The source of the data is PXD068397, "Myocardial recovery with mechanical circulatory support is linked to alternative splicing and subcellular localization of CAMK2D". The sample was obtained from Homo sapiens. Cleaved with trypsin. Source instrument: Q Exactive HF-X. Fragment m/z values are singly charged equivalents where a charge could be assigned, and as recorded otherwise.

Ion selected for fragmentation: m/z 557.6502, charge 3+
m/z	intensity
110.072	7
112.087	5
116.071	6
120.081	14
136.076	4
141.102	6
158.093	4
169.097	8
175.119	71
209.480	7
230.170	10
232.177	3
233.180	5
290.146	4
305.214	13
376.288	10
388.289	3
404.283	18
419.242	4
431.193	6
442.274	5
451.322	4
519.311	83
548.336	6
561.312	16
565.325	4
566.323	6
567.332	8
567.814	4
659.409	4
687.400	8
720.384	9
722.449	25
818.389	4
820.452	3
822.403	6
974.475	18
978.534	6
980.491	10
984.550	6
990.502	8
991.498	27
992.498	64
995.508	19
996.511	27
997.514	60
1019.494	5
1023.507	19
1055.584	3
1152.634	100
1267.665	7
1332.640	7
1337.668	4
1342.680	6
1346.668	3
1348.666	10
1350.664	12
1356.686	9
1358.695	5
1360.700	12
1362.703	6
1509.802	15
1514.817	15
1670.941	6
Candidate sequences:
  [TMTpro]-VDPAFDK[TMTpro]DR	0.99
PTMs: a TMTpro tag on the N-terminus and a TMTpro tag on K7
Chemical formula: C62[13C]14H121N15[15N]4O22
Monoisotopic mass: 1669.9285 Da
Intensity explained: 47%
Bond coverage: 8 of 8
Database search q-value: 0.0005
Species: Homo sapiens
Precursor neutral mass: 1669.929 Da
Stretches of unproven order: none
Peak assignments:
112.087,imm. R-NH3
120.081,imm. F
141.102,internal PA-CO
158.093,y1-NH3
169.097,internal PA
175.119,y1
290.146,y2
305.214,whole tag
376.288,a1
404.283,b1
419.242,y4²⁺
431.193,internal DPAF
519.311,b2
548.336,internal DK[TMTpro]
567.814,y7-H2O²⁺
659.409,a4
687.400,b4
722.449,y3
820.452,y4-NH3
984.550,y5
1055.584,y6
1152.634,y7
1267.665,y8
1670.941,precursor